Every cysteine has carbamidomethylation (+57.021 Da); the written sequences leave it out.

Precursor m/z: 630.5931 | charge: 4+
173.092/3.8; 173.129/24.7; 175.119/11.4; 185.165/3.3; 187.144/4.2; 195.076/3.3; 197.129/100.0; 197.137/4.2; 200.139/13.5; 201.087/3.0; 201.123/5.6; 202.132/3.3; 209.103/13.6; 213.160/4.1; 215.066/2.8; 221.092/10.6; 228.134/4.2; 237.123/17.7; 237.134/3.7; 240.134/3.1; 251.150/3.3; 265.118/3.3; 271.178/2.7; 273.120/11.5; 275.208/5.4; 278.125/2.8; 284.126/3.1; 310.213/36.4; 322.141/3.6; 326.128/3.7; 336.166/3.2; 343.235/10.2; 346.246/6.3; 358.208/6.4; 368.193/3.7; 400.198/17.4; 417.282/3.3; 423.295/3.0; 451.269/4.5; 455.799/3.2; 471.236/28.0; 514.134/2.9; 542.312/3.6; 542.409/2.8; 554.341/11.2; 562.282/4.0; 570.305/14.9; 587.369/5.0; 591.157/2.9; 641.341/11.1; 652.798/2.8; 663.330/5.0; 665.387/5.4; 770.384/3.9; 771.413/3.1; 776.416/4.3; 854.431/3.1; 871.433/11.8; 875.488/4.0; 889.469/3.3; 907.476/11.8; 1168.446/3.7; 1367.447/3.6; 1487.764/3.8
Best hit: YVHAVAETYGVPVILHTDHAAKK [secure]
Modified residues: none; Theoretical neutral mass: 2518.3332 Da; Precursor mass error: +4.0 ppm; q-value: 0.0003; From protein: Fructose-bisphosphate aldolase (fbaA, A0A191W1B9); Residues the ladder does not order: Y1-H3, Y9-V11, P12-L15, H16-D18
Peak annotations: 275.208: y2, 346.246: y3, 417.282: y4, 554.341: y5, 907.476: y8, 665.387: y12²⁺, 875.488: y16²⁺, 400.198: b3, 471.236: b4, 570.305: b5, 641.341: b6, 770.384: b7, 871.433: b8, 889.469: y8-H2O, 542.312: a5, 271.178: int AAK, 310.213: int PVI, 322.141: int TYG, 423.295: int PVIL

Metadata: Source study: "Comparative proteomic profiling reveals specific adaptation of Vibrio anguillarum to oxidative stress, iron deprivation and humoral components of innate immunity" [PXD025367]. In terms of species, the sample is from Vibrio anguillarum. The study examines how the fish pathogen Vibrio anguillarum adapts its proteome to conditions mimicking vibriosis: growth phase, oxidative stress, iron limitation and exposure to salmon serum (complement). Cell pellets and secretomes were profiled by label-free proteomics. Digestion enzyme: trypsin. Instrument: Q Exactive; fragmentation: HCD.